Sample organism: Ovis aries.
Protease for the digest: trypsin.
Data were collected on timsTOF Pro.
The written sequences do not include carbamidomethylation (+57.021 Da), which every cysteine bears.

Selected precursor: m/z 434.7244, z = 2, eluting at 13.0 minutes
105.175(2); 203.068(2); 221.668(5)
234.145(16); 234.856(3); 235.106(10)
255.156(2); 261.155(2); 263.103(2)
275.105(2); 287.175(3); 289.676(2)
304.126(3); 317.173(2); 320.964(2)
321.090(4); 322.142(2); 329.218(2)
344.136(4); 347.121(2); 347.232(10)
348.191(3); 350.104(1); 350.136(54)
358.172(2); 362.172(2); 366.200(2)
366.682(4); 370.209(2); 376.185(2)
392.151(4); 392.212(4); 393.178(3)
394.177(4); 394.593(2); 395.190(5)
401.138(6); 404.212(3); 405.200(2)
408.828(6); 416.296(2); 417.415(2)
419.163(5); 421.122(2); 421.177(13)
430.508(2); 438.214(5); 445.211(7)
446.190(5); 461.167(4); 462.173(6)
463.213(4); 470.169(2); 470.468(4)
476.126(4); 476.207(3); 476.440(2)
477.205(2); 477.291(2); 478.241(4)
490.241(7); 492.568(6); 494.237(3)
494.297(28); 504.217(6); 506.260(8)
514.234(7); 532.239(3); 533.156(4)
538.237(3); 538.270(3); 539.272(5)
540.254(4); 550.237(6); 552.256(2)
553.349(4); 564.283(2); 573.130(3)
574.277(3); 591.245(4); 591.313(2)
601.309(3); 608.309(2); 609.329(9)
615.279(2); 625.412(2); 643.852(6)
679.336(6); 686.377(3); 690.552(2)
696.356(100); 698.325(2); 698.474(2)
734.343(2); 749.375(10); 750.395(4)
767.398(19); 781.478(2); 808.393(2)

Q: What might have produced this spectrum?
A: TASDFISK
Certainty: confident, 99%

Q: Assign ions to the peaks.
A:
234.145	y2
329.218	y3-18
347.232	y3
348.191	internal-FIS
350.136	internal-SDF
376.185	internal-DFI
494.297	y4
504.217	b5-18
591.313	y5-18
609.329	y5
679.336	y6-17
696.356	y6
749.375	y7-18
767.398	y7

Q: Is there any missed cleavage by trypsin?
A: No.

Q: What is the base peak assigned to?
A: m/z 696.356 corresponds to y6, i.e. the last 6 residues (SDFISK), charge 1+.

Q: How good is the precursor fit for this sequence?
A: The calculated value is m/z 434.7242, and the resulting error is +0.5 ppm.

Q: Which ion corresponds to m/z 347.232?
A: Assignment for m/z 347.232: y3, i.e. the last 3 residues (ISK), charge 1+.